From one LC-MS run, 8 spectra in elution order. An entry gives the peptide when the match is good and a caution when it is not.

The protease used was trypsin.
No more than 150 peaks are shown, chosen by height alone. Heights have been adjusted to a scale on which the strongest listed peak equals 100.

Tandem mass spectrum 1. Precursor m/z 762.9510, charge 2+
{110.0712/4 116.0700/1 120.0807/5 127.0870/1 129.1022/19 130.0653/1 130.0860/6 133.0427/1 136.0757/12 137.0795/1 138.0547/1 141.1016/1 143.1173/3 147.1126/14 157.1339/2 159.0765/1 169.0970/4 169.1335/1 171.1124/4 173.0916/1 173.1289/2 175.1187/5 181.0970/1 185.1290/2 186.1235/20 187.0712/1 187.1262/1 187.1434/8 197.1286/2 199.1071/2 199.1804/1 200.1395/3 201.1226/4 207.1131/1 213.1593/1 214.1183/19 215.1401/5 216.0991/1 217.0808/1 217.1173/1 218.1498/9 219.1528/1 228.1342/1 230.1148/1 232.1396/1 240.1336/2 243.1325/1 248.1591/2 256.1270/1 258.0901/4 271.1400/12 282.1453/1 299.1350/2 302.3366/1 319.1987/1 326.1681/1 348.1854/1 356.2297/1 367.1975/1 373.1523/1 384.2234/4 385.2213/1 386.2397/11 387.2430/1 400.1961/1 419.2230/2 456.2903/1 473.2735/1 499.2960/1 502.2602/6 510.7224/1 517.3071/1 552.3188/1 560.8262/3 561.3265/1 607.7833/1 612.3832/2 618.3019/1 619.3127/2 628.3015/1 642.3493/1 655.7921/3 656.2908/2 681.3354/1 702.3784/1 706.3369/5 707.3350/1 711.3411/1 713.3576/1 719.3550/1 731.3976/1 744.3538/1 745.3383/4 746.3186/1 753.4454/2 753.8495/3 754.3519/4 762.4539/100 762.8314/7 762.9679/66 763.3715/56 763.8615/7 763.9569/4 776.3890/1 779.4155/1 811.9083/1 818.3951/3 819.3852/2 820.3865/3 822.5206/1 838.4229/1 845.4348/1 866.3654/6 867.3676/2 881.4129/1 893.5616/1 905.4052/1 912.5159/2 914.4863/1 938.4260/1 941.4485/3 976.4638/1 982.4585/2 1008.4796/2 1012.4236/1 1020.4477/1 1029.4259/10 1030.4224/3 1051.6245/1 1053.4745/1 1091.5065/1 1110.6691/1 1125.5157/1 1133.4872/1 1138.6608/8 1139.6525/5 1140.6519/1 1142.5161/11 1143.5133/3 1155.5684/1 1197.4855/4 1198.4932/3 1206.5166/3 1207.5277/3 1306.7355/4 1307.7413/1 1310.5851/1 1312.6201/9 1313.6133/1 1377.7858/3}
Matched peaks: 147.11 y1, 218.15 y2, 386.24 y4, 473.27 y5, 702.38 y8, 912.52 y10, 159.08 b2, 230.11 b3, 499.30 b5, 612.38 b6, 822.52 b8, 893.56 b9, 1051.62 b11, 1138.66 b12, 1377.79 b15, 129.10 y1-H2O, 130.09 y1-NH3, 200.14 y2-H2O, 201.12 y2-NH3, 517.31 b11-H2O^2, 560.83 b12-H2O^2, 1110.67 a12, 753.45 precursor-H2O^2, 762.45 precursor^2, 240.13 internal-PAA, 256.13 internal-SPA, 219.15 y2 iso1, 387.24 y4 iso1, 561.33 b12-H2O^2 iso1
Rank 1: SAAIRIPLAGTSPAAK as its M+1 isotope (99%)

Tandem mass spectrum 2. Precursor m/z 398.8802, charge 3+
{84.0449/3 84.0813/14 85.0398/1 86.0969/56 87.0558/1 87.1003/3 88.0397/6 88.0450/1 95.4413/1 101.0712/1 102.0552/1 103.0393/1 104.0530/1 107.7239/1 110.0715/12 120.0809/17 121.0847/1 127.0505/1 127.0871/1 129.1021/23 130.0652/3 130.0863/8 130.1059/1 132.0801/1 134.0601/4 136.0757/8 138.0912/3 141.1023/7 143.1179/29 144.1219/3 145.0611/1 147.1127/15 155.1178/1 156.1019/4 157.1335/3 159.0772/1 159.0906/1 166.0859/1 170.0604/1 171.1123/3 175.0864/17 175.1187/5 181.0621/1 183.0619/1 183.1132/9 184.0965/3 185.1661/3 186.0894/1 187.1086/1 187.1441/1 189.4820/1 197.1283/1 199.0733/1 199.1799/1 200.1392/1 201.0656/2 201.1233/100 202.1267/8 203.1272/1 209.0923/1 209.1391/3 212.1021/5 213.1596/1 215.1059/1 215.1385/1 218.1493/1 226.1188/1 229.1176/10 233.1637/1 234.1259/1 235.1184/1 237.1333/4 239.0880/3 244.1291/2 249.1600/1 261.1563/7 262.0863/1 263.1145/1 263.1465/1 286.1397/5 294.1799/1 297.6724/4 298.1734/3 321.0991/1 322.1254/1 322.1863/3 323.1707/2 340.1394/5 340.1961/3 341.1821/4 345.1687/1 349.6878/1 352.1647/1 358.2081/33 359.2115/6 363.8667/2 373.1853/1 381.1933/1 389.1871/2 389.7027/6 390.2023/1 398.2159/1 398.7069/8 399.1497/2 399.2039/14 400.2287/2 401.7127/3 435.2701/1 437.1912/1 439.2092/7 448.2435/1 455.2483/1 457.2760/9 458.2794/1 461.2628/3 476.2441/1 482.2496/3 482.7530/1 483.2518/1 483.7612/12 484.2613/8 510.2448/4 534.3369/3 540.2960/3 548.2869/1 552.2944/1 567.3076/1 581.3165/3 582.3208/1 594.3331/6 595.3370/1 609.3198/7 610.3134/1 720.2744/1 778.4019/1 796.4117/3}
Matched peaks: 147.11 y1, 261.16 y2, 358.21 y3, 457.28 y4, 594.33 y5, 297.67 y5^2, 796.41 y6, 455.25 y7^2, 483.76 y8^2, 540.30 y9^2, 229.12 b2, 286.14 b3, 129.10 y1-H2O, 130.09 y1-NH3, 244.13 y2-NH3, 340.20 y3-H2O, 341.18 y3-NH3, 88.04 a1, 201.12 a2, 143.12 internal-LG-CO, 171.11 internal-LG, 197.13 internal-VP, 209.14 internal-HV-CO, 212.10 internal-PN, 237.13 internal-HV, 340.14 internal-W(ox)H, 373.19 internal-GIW(ox), 439.21 internal-W(ox)HV, 510.24 internal-GIW(ox)H, 552.29 internal-IW(ox)HV, 84.08 immonium K-NH3, 86.10 immonium L/I, 87.06 immonium N, 110.07 immonium H, 159.09 immonium W, 87.10 immonium L/I iso1, 130.11 y1-H2O iso1, 144.12 internal-LG-CO iso1, 202.13 a2 iso1, 298.17 y5^2 iso1, 359.21 y3 iso1, 458.28 y4 iso1, 484.26 y8^2 iso1, 595.34 y5 iso1
Rank 1: DLGIW(ox)HVPNK (90%)

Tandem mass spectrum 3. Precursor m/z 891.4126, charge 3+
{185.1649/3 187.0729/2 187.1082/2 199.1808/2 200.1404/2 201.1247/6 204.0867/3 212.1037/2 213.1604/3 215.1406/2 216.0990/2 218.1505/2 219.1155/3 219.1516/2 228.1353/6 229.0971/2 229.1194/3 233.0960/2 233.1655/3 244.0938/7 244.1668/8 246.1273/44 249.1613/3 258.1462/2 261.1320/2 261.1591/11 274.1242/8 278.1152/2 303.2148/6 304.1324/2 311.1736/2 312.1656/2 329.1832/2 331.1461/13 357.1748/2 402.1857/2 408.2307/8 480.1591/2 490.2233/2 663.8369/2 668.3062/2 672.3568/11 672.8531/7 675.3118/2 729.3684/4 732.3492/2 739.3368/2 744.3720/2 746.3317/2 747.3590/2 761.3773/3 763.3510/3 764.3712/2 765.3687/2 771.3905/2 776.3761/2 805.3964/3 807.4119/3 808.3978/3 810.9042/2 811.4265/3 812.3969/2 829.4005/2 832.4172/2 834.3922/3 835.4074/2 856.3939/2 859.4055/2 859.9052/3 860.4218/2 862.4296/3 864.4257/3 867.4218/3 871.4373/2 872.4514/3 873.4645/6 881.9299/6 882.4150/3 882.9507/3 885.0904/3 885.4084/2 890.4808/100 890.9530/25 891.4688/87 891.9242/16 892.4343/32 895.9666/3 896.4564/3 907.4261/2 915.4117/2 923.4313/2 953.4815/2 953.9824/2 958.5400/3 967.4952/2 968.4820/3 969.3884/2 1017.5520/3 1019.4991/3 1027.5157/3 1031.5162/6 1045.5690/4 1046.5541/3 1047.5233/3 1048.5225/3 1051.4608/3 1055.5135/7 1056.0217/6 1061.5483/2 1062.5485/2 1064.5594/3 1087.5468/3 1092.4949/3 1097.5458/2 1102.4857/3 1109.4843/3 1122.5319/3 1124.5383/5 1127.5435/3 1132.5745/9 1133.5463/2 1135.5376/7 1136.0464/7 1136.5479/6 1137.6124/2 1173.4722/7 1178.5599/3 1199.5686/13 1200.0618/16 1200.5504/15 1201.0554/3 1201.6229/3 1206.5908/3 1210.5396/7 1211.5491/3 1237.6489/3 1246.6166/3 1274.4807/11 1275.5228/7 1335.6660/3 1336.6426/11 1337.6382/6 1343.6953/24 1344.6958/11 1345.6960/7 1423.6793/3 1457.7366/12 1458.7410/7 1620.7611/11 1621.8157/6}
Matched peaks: 303.21 y2, 958.54 y8, 1045.57 y9, 1246.62 y11, 1343.70 y12, 672.36 y12^2, 1457.74 y13, 729.37 y13^2, 810.90 y14^2, 860.42 y15^2, 895.97 y16^2, 953.48 y17^2, 1055.51 y19^2, 1135.54 y20^2, 1199.57 y22^2, 274.12 b2, 331.15 b3, 402.19 b4, 663.84 y12-NH3^2, 246.13 a2, 885.09 precursor-H2O^3, 885.41 precursor-NH3^3, 480.16 internal-C(cam)GFD, 672.85 y12^2 iso1, 953.98 y17^2 iso1, 1056.02 y19^2 iso1, 1136.05 y20^2 iso1, 1136.55 y20^2 iso2, 1200.06 y22^2 iso1, 1344.70 y12 iso1, 1345.70 y12 iso2, 1458.74 y13 iso1
Rank 1: C(cam)IGAC(cam)GFDAVYNPNSSANELLDRK as its M+1 isotope (99%)

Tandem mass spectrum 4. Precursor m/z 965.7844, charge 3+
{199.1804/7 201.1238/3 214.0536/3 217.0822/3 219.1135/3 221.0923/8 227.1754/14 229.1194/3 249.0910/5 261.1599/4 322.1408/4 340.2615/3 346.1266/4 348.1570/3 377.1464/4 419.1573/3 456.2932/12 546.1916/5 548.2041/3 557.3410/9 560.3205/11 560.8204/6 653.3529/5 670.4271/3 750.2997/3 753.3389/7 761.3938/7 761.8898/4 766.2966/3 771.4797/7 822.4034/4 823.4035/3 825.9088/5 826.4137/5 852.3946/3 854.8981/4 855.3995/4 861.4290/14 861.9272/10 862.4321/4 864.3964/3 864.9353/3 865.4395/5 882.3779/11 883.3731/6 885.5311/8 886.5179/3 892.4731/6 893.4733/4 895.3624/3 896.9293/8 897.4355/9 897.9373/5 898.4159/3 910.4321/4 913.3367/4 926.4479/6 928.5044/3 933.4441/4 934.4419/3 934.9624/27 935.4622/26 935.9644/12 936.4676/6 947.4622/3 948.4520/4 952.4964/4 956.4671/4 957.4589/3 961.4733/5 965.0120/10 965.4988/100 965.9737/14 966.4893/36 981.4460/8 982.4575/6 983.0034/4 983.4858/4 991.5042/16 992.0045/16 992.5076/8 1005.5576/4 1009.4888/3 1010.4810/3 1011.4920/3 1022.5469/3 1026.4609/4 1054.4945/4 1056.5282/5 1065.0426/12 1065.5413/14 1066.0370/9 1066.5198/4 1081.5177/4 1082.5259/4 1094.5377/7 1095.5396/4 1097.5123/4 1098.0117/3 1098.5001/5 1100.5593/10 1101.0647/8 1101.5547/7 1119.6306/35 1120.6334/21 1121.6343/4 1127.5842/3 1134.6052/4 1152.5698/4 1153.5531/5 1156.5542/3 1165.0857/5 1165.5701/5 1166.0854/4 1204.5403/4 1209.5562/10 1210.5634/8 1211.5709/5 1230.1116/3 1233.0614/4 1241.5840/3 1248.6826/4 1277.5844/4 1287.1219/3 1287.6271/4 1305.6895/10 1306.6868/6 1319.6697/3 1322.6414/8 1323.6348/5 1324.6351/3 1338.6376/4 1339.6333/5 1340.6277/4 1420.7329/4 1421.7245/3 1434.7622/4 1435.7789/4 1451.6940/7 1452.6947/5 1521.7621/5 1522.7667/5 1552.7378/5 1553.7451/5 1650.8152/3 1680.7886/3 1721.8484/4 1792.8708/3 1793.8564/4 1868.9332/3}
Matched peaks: 456.29 y4, 557.34 y5, 670.43 y6, 771.48 y7, 885.53 y8, 1119.63 y10, 560.32 y10^2, 1248.68 y11, 1305.69 y12, 653.35 y12^2, 1420.73 y13, 1521.76 y14, 761.39 y14^2, 1650.82 y15, 825.91 y15^2, 1721.85 y16, 861.43 y16^2, 1868.93 y17, 934.96 y17^2, 991.50 y18^2, 1065.04 y19^2, 1100.56 y20^2, 1165.09 y21^2, 1287.12 y23^2, 221.09 b2, 322.14 b3, 766.30 b7, 1026.46 b9, 1005.56 y9-NH3, 926.45 y17-NH3^2, 983.00 y18-NH3^2, 1056.53 y19-NH3^2, 1156.55 y21-NH3^2, 419.16 b4-H2O, 548.20 b5-H2O, 895.36 b8-H2O, 217.08 internal-TD, 219.11 internal-AF, 261.16 internal-FI, 346.13 internal-TDE, 348.16 internal-EAF, 560.82 y10^2 iso1, 761.89 y14^2 iso1, 826.41 y15^2 iso1, 861.93 y16^2 iso1, 862.43 y16^2 iso2, 935.46 y17^2 iso1, 935.96 y17^2 iso2, 936.47 y17^2 iso3, 992.00 y18^2 iso1, 992.51 y18^2 iso2, 1065.54 y19^2 iso1, 1066.04 y19^2 iso2, 1101.06 y20^2 iso1, 1120.63 y10 iso1, 1121.63 y10 iso2, 1287.63 y23^2 iso1, 1306.69 y12 iso1, 1421.72 y13 iso1, 1522.77 y14 iso1
Rank 1: GYTDEEAFIFAETDGEPHNTITPIAR as its M+1 isotope (99%)

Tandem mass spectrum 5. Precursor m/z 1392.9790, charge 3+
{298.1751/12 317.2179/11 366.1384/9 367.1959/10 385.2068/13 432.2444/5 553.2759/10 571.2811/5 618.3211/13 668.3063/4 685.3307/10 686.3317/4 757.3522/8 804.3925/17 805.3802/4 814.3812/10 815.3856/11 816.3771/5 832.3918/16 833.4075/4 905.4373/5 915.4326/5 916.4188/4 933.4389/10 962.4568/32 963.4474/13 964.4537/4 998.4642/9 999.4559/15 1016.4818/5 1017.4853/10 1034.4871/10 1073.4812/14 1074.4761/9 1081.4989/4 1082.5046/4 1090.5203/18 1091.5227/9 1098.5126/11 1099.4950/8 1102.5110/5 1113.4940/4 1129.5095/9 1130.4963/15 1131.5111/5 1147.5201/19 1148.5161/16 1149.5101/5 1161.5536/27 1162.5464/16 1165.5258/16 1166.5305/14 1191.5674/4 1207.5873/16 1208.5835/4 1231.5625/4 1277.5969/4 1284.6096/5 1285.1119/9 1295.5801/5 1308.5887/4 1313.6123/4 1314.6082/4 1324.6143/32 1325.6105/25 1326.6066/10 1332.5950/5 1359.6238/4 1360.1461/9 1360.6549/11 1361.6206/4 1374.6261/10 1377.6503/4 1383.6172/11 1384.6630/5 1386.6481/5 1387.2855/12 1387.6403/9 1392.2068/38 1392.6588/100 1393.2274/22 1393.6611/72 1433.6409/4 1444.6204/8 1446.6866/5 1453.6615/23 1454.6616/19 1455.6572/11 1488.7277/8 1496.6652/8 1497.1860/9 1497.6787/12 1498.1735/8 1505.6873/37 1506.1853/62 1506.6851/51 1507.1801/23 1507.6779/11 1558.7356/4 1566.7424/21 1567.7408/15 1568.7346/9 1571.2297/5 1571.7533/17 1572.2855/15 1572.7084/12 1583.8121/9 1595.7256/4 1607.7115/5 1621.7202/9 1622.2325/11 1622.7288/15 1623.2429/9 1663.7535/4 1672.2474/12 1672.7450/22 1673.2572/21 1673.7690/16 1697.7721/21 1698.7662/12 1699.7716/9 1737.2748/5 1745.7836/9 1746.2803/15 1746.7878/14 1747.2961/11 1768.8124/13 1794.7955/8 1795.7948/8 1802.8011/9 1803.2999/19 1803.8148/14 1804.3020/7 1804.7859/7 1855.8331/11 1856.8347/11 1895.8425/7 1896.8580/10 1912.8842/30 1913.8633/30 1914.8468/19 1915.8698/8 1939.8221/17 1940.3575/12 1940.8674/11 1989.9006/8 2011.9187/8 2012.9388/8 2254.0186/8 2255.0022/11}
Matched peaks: 317.22 y3, 432.24 y4, 618.32 y5, 804.39 y7, 905.44 y8, 962.46 y9, 1090.52 y10, 1161.55 y11, 1324.61 y12, 1453.66 y13, 1566.74 y14, 1697.77 y15, 1768.81 y16, 1855.83 y17, 1912.88 y18, 2011.92 y19, 2254.02 y21, 1191.57 y22^2, 1284.61 y23^2, 1505.69 y27^2, 1571.23 y28^2, 1621.72 y29^2, 1672.25 y30^2, 1745.78 y31^2, 1802.80 y32^2, 1895.84 y33^2, 298.18 b3, 385.21 b4, 571.28 b5, 685.33 b6, 832.39 b7, 933.44 b8, 1034.49 b9, 1165.53 b10, 1607.71 b14, 1361.62 b24^2, 1073.48 y10-NH3, 1496.67 y27-H2O^2, 1497.19 y27-NH3^2, 1663.75 y30-NH3^2, 1737.27 y31-NH3^2, 367.20 b4-H2O, 553.28 b5-H2O, 668.31 b6-NH3, 814.38 b7-H2O, 815.39 b7-NH3, 915.43 b8-H2O, 916.42 b8-NH3, 1016.48 b9-H2O, 1017.49 b9-NH3, 1147.52 b10-H2O, 1332.60 b12-NH3, 1386.65 precursor-NH3^3, 757.35 internal-PSEEWK, 686.33 b6 iso1, 1074.48 y10-NH3 iso1, 1091.52 y10 iso1, 1148.52 b10-H2O iso1, 1149.51 b10-H2O iso2, 1166.53 b10 iso1, 1285.11 y23^2 iso1, 1325.61 y12 iso1, 1326.61 y12 iso2, 1454.66 y13 iso1, 1455.66 y13 iso2, 1497.68 y27-NH3^2 iso1, 1498.17 y27-NH3^2 iso2, 1506.19 y27^2 iso1, 1506.69 y27^2 iso2, 1507.18 y27^2 iso3, 1567.74 y14 iso1, 1568.73 y14 iso2, 1622.23 y29^2 iso1, 1622.73 y29^2 iso2, 1623.24 y29^2 iso3, 1672.75 y30^2 iso1, 1673.26 y30^2 iso2, 1673.77 y30^2 iso3, 1698.77 y15 iso1, 1699.77 y15 iso2, 1746.28 y31^2 iso1, 1746.79 y31^2 iso2, 1747.30 y31^2 iso3, 1803.30 y32^2 iso1, 1803.81 y32^2 iso2, 1804.30 y32^2 iso3, 1856.83 y17 iso1, 2012.94 y19 iso1
Rank 1: TPVSWNFTTMPSEEWKNQVGSAMLEYAQGTGEWDAVK as its M+2 isotope (99%)

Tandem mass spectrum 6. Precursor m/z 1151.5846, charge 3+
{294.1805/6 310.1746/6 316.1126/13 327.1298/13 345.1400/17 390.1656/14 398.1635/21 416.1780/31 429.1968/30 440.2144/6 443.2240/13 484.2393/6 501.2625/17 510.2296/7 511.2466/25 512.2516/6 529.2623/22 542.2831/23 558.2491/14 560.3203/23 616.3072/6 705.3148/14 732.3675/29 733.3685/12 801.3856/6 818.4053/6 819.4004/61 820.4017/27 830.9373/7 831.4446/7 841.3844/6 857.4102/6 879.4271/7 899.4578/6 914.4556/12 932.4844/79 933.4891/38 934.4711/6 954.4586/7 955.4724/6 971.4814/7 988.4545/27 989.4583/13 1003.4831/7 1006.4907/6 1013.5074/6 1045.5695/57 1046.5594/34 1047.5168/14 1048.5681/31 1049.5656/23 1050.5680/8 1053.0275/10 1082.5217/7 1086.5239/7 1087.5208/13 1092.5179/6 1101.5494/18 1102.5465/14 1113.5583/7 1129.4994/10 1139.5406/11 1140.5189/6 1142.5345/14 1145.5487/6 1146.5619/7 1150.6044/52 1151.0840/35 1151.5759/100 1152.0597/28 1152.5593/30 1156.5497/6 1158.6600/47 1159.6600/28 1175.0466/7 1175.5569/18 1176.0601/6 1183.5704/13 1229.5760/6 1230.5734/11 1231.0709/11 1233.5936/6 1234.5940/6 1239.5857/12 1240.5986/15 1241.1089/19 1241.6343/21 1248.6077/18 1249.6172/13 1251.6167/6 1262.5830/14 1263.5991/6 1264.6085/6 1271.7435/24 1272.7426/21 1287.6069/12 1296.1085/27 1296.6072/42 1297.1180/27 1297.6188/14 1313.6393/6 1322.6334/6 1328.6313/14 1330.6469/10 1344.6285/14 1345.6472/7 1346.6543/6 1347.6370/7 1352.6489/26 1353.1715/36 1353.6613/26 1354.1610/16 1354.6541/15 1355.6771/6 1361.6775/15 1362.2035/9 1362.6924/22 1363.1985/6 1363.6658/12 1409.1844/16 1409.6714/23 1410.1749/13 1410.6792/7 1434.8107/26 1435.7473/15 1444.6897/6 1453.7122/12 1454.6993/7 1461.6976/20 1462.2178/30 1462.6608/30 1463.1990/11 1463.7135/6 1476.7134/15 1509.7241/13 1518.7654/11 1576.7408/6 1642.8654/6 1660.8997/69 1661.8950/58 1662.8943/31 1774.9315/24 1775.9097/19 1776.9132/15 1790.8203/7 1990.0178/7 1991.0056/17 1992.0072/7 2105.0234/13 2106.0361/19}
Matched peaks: 310.17 y2, 560.32 y4, 732.37 y6, 819.40 y7, 932.48 y8, 1045.57 y9, 1158.66 y10, 1271.74 y11, 1434.81 y12, 1660.90 y14, 1775.91 y15, 1991.01 y17, 2106.04 y18, 1462.22 y25^2, 1518.77 y26^2, 345.14 b4, 416.18 b5, 529.26 b6, 971.48 b10, 1086.52 b11, 1233.59 b12, 1461.70 b14, 801.39 y7-H2O, 1642.87 y14-H2O, 1101.55 y19-NH3^2, 1453.71 y25-NH3^2, 327.13 b4-H2O, 398.16 b5-H2O, 511.25 b6-H2O, 954.46 b10-NH3, 1328.63 b13-H2O, 1145.55 precursor-NH3^3, 390.17 internal-PEY, 443.22 internal-ISQN, 512.25 b6-H2O iso1, 733.37 y6 iso1, 820.40 y7 iso1, 933.49 y8 iso1, 1087.52 b11 iso1, 1159.66 y10 iso1, 1234.59 b12 iso1, 1272.74 y11 iso1, 1661.90 y14 iso1, 1662.89 y14 iso2, 1776.91 y15 iso1, 1992.01 y17 iso1
Rank 1: GTADAISQNIDFIDSQN(deam)PEYLLILSGDHIYK as its M+1 isotope (35%) or GTADAISQNIDFIDSQNPEYLLILSGDHIYK as its M+2 isotope (35%) or GTADAISQNIDFIDSQ(deam)NPEYLLILSGDHIYK as its M+1 isotope (10%)
The 1 Da shift has two readings: isotope or deamidation.

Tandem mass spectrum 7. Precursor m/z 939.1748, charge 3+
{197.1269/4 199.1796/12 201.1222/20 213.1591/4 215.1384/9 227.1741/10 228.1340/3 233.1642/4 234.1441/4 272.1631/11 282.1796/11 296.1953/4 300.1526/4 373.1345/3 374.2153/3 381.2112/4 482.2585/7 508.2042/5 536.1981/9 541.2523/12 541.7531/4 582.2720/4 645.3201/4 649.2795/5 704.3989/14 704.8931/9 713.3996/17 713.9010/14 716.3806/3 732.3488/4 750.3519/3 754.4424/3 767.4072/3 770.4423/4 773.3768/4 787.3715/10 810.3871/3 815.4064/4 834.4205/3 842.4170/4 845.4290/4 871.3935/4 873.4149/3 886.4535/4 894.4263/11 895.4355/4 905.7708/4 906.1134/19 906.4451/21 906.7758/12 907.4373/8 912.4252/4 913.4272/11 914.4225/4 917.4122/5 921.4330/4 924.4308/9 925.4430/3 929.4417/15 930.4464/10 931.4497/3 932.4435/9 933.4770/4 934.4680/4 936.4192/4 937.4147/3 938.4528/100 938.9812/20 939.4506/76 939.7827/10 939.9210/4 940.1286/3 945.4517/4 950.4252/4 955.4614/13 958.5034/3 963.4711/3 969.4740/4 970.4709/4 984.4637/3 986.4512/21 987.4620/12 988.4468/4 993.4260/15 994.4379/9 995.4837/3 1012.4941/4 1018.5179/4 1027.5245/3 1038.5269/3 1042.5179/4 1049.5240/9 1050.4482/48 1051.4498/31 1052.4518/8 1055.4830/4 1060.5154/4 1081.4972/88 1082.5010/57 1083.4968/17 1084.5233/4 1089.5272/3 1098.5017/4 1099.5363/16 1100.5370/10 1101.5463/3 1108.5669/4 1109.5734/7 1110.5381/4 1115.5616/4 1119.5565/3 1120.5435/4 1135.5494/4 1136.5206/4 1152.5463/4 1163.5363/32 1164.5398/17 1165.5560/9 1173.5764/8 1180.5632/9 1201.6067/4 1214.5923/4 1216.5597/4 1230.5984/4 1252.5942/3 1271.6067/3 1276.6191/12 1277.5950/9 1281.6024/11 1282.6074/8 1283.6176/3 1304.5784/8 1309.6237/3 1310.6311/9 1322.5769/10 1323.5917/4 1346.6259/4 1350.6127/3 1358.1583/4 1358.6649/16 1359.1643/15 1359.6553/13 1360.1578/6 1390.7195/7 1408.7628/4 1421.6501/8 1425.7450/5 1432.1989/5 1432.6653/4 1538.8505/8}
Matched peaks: 234.14 y2, 381.21 y3, 482.26 y4, 645.32 y5, 732.35 y6, 936.42 y8, 993.43 y9, 1050.45 y10, 1163.54 y11, 582.27 y11^2, 1276.62 y12, 1201.61 y22^2, 201.12 b2, 754.44 b7, 713.40 b13^2, 1538.85 b14, 986.45 y10-CH4SO, 1099.54 y11-CH4SO, 282.18 b3-H2O, 1408.76 b13-NH3, 704.40 b13-H2O^2, 228.13 internal-IGG, 713.90 b13^2 iso1, 937.41 y8 iso1, 987.46 y10-CH4SO iso1, 994.44 y9 iso1, 1051.45 y10 iso1, 1052.45 y10 iso2, 1100.54 y11-CH4SO iso1, 1101.55 y11-CH4SO iso2, 1164.54 y11 iso1
Rank 1: ISVINNLLDKVDTLIIGGGM(ox)SYTFSK as its M+1 isotope (99%)

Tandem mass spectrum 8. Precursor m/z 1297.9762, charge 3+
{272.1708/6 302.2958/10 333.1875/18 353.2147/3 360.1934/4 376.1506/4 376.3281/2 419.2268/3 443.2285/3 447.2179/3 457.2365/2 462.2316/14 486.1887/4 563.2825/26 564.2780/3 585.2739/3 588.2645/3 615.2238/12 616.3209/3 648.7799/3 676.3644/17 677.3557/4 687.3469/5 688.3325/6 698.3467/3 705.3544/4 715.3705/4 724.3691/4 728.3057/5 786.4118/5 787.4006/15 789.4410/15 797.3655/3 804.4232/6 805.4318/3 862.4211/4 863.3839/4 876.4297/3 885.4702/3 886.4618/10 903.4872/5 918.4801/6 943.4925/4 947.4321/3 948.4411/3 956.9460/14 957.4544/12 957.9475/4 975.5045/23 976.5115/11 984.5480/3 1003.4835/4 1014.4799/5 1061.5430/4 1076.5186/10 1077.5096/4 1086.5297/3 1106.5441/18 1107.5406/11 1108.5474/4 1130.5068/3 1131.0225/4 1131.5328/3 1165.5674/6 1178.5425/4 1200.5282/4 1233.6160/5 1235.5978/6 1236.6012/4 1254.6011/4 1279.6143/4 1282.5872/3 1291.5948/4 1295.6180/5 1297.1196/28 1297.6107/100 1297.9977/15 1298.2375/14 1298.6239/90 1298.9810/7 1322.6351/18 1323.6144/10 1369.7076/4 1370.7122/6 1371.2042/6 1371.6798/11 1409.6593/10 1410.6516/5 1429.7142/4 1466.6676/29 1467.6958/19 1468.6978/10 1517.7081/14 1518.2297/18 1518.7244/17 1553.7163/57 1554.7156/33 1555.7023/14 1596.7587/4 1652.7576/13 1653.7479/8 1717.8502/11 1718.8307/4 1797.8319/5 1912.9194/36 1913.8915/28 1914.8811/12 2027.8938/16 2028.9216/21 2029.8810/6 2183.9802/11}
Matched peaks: 333.19 y3, 462.23 y4, 563.28 y5, 676.36 y6, 789.44 y7, 918.48 y8, 975.50 y9, 1106.54 y10, 1235.60 y11, 1322.64 y12, 1409.66 y13, 1466.67 y14, 1553.72 y15, 1652.76 y16, 1912.92 y18, 956.95 y18^2, 2027.89 y19, 1014.48 y19^2, 2183.98 y21, 705.35 b7, 804.42 b8, 903.49 b9, 1061.54 b11, 1797.83 y17-H2O, 353.21 b4-H2O, 687.35 b7-H2O, 688.33 b7-NH3, 786.41 b8-H2O, 787.40 b8-NH3, 885.47 b9-H2O, 886.46 b9-NH3, 943.49 b10-NH3, 1429.71 b15-H2O, 677.36 a7, 360.19 internal-PYV, 376.15 internal-DPY, 419.23 internal-YVVG, 805.43 b8 iso1, 957.45 y18^2 iso1, 957.95 y18^2 iso2, 976.51 y9 iso1, 1107.54 y10 iso1, 1108.55 y10 iso2, 1236.60 y11 iso1, 1410.65 y13 iso1, 1554.72 y15 iso1, 1653.75 y16 iso1
Rank 1: AVSIGNYVVGTGIDTFLGVDPYVSGSSEMGELLTEGTR as its M+1 isotope (99%)